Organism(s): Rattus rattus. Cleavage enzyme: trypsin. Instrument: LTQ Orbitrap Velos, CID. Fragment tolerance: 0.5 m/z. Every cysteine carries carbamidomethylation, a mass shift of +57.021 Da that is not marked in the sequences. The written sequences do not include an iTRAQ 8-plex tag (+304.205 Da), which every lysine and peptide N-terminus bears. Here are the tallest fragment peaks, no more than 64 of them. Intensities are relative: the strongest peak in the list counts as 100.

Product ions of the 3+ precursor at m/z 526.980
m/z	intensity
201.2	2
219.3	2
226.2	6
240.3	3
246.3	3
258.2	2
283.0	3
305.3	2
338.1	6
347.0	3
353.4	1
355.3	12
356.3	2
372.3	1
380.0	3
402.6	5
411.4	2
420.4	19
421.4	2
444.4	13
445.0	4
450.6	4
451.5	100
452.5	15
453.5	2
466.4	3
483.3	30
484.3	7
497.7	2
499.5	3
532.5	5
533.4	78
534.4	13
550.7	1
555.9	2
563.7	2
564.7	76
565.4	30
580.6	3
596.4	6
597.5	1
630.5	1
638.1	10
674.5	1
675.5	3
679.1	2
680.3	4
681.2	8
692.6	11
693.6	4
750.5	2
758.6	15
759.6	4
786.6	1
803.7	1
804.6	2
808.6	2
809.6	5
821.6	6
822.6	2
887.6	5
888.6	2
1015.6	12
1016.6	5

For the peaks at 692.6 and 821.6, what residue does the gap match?
A residue mass of 129.0, that of glutamate (E), matches the observed gap of 129.0.

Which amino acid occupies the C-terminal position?
The residue is lysine (K).

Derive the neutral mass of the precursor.
1577.918 Da, obtained as 3 × (m/z − 1.00728).

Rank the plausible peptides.
DIPQEQLK (95%)

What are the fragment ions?
283.0 y2^2, 347.0 y3^2, 380.0 b4^2, 411.4 y4^2, 420.4 b1, 421.4 b1 isotope, 444.4 b5^2, 451.5 y1, 452.5 y1 isotope, 499.5 b6-H2O^2, 533.4 b2, 534.4 b2 isotope, 555.9 b7-H2O^2, 564.7 y2 or b7^2, 580.6 y7^2, 675.5 y3-NH3, 692.6 y3, 693.6 y3 isotope, 758.6 b4, 759.6 b4 isotope, 821.6 y4, 822.6 y4 isotope, 887.6 b5, 888.6 b5 isotope, 1015.6 b6, 1016.6 b6 isotope